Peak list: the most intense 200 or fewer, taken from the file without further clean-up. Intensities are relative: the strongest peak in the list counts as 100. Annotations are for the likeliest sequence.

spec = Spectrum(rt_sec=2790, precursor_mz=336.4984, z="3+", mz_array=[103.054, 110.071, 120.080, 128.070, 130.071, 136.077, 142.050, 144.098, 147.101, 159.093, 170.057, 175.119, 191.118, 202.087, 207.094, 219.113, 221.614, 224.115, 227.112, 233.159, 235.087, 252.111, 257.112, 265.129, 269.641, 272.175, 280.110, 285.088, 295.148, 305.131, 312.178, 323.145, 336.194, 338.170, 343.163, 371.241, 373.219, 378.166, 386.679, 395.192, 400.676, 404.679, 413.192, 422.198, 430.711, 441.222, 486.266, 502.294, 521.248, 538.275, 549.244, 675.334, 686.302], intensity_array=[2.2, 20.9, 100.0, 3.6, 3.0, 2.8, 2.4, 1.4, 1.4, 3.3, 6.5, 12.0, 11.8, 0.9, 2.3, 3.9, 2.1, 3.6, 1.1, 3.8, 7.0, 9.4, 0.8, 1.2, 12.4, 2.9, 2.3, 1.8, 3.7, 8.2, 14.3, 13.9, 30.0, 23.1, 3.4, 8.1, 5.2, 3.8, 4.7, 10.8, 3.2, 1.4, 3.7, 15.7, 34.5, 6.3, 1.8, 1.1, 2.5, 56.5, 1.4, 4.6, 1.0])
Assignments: 175.12: y1 +R | 312.18: y2 +H | 441.22: y3 +E | 538.28: y4 +P | 269.64: y4²⁺ | 675.33: y5 +H | 338.17: y5²⁺ | 395.19: y6²⁺ +N | 430.71: y7²⁺ +A | 219.11: b2 +FA | 521.25: y4-NH3 | 386.68: y6-NH3²⁺ | 422.20: y7-NH3²⁺ | 191.12: a2 | 224.12: int. NH-CO | 252.11: int. NH | 323.15: int. ANH | 110.07: immonium H | 120.08: immonium F
Peptide candidates:
  FANHPEHR: 0.99
PTMs: none
Calculated monoisotopic mass: 1006.4733 Da
Bonds covered: 7 of 7
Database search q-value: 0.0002
Source protein: GLOBIN domain-containing protein (HPBE_LOCUS21819, A0A183GH14)
Location: 58-65
Protein's organism: Heligmosomoides polygyrus
Neutral mass: 1006.473 Da
Peptide ends: one end was not made by the enzyme

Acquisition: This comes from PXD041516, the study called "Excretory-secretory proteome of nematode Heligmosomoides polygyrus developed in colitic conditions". The sample under study is from Heligmosomoides polygyrus bakeri. Sample details: material: excretory-secretory products; time: L4 stage (6 days post infection). The protease used was trypsin. Mass spectrometer used: LTQ Orbitrap Elite.